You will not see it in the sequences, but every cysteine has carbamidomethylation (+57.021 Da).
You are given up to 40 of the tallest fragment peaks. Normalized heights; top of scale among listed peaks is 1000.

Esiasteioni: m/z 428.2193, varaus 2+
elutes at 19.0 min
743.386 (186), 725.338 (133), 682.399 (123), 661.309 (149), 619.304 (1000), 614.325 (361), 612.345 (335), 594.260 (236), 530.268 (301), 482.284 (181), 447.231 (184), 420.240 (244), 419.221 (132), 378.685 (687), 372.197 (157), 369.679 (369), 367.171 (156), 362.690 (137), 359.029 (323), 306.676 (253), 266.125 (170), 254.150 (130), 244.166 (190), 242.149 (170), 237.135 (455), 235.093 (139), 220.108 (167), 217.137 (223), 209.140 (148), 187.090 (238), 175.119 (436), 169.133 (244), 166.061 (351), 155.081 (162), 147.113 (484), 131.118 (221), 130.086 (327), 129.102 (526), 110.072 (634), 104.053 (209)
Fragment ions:
110.072 → imm. H
175.119 → y1+
209.140 → a2+
237.135 → b2+
369.679 → y6-H2O++
378.685 → y6++
419.221 → precursor-H2O++
619.304 → y5+
Possible peptides: {"VHSEIDR": 0.90}
Modifications: none
Calculated monoisotopic mass: 854.4246 Da
Error: -0.7 ppm
Explained intensity: 34%
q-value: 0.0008
Observed mass: 854.424 Da
Residues whose order the peaks leave open: S3-D6

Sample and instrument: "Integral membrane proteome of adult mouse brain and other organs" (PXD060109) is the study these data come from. Organism of origin: Mus musculus. Sample conditions: genotype: wild type; material: kidney; extract: integral membrane fraction (carbonate-extracted); time: adult. The digest was prepared with trypsin.